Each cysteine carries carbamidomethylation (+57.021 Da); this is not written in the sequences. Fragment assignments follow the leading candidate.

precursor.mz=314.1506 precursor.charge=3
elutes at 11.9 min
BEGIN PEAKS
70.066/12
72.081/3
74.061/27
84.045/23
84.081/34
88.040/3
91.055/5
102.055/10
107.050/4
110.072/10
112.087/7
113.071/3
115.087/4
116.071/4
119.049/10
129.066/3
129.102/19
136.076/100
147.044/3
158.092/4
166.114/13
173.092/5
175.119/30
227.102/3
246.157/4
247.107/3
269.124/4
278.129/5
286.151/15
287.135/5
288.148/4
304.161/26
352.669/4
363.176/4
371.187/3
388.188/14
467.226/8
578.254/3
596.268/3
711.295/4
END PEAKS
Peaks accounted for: a1 74.061; Imm-E-H2O 84.045; Imm-K-NH3 84.081; Imm-D 88.040; Imm-E 102.055; Imm-R-NH3 112.087; Imm-Y 136.076; y1-NH3 158.092; b3^2 173.092; y1 175.119; y2-H2O 286.151; y2-NH3 287.135; y2 304.161; y3 467.226; y4-H2O 578.254; y4 596.268; y5 711.295
Proposed peptides:
  TKDEYER (99%)
PTMs: none | Calculated monoisotopic mass: 939.4298 Da | Error: +0.2 ppm | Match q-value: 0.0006 | Observed mass: 939.430 Da | Peptide ends: one end was not made by the enzyme

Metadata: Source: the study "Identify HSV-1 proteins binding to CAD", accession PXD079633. Derived from Homo sapiens. Recorded for this sample: strain: HEK293T; material: cell lysate; genotype: overexpression of Flag-tagged CAD; treatment: HSV-1 infection. Proteolysis: trypsin. The instrument in this experiment was Q Exactive; ions were fragmented by HCD.